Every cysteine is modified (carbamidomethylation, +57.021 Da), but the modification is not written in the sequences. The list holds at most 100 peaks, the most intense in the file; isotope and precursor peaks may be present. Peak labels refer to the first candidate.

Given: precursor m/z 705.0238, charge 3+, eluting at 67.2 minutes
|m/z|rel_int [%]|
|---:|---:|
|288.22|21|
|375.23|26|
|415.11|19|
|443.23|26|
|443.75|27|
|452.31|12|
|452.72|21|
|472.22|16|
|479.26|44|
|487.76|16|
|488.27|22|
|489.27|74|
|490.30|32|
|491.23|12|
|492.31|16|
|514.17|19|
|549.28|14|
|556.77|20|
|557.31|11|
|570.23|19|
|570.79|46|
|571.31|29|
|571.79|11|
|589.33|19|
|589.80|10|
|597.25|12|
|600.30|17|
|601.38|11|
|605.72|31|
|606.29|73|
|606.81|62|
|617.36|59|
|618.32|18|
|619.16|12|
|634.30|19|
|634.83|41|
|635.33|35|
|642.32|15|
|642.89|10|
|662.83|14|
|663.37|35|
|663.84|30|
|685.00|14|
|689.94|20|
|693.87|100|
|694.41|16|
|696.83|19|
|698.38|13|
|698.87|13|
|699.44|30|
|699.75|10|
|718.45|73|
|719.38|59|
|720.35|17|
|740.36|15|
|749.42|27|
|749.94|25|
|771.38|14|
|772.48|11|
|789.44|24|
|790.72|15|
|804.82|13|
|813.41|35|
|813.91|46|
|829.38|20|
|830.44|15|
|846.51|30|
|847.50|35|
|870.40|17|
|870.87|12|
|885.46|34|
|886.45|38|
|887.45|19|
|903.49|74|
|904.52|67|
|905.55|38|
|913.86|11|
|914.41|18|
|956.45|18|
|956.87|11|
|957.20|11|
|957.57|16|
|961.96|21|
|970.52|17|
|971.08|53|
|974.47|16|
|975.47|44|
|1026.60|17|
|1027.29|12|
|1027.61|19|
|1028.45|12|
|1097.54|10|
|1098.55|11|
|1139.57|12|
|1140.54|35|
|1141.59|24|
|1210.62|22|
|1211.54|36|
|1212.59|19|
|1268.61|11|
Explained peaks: 288.22 [y2], 375.23 [y3], 489.27 [y4], 617.36 [y5], 718.45 [y6], 789.44 [y7], 846.51 [y8], 903.49 [y9], 974.47 [y10], 487.76 [y10^2+], 635.33 [b6], 1026.60 [b9], 1139.57 [b10], 570.79 [b10^2+], 1210.62 [b11], 606.29 [b11^2+], 634.30 [b12^2+], 662.83 [b13^2+], 698.38 [b14^2+], 870.40 [b17^2+], 600.30 [y5-NH3], 771.38 [y7-H2O], 490.30 [y4 isotope], 618.32 [y5 isotope]
Rank 1: LADTHPVEYIAGGATQNSIR (0.99)
Modified residues: none
Chemical formula: C91H145N27O31
Theoretical neutral mass: 2112.0600 Da
Source protein: Adenosine kinase (AB1Y20_022807, A0AB34JEE0)
Protein positions: 52-71
Order taken from the database: L1-P6, V7-Y9, I19-R20

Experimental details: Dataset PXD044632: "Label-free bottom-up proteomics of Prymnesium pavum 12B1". This one is from Prymnesium parvum. Experimental condition: strain: 12B1; material: lyophilized cell pellet; extract: tryptic peptides (urea/SDS lysate). The digest was prepared with trypsin. Acquisition details: instrument Orbitrap Fusion, fragmentation CID. Fragment tolerance: 0.5 m/z.